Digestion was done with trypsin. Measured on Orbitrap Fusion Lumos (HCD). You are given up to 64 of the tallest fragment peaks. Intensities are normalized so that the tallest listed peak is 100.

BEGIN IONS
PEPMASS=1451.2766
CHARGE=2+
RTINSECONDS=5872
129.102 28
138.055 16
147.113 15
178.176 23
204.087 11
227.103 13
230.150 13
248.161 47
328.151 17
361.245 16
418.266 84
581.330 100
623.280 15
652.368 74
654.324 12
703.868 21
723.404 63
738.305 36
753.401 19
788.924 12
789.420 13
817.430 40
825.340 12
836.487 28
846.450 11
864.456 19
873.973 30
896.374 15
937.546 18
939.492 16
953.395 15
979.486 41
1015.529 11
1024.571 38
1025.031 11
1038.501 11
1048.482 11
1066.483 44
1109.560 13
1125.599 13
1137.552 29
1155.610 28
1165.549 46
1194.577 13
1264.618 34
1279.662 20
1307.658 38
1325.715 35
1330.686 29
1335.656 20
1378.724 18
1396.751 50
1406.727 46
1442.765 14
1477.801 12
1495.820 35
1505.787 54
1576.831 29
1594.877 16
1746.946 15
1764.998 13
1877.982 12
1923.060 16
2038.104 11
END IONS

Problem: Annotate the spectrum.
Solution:
* 147.113 = y1 +K
* 248.161 = y2 +T
* 361.245 = y3 +L
* 418.266 = y4 +G
* 581.330 = y5 +Y
* 652.368 = y6 +A
* 723.404 = y7 +A
* 836.487 = y8 +L
* 1024.571 = y10 +ST
* 1155.610 = y11 +M
* 1325.715 = y13 +GL
* 1396.751 = y14 +A
* 1495.820 = y15 +V
* 1594.877 = y16 +V
* 1764.998 = y18 +GL
* 1923.060 = y20 +SA
* 2038.104 = y21 +D
* 1330.686 = y27++
* 864.456 = b8
* 979.486 = b9 +D
* 1137.552 = b11 +SA
* 1194.577 = b12 +G
* 1307.658 = b13 +L
* 1406.727 = b14 +V
* 703.868 = b14++
* 1505.787 = b15 +V
* 753.401 = b15++
* 1576.831 = b16 +A
* 788.924 = b16++
* 817.430 = b17++ +G
* 1746.946 = b18 +L
* 873.973 = b18++
* 1877.982 = b19 +M
* 939.492 = b19++
* 1125.599 = b23++
* 129.102 = y1-H2O
* 230.150 = y2-H2O
* 1477.801 = y15-H2O
* 846.450 = b8-H2O
* 1025.031 = b21-NH3++
* 1109.560 = a11
* 1279.662 = a13
* 1442.765 = prec-NH3++
* 227.103 = int(PE)
* 328.151 = int(PET)
* 623.280 = int(PETGTH)
* 789.420 = b16++ M+1

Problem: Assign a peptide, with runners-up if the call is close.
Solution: KLPETGTHDSAGLVVAGLMSTLAAYGLTK (confidence 0.99)

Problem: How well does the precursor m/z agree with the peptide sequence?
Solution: Referenced to the computed m/z of 1451.2731, the error is +2.4 ppm.

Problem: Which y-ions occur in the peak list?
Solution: y1, y2, y3, y4, y5, y6, y7, y8, y10, y11, y13, y14, y15, y16, y18, y20, y21 and y27.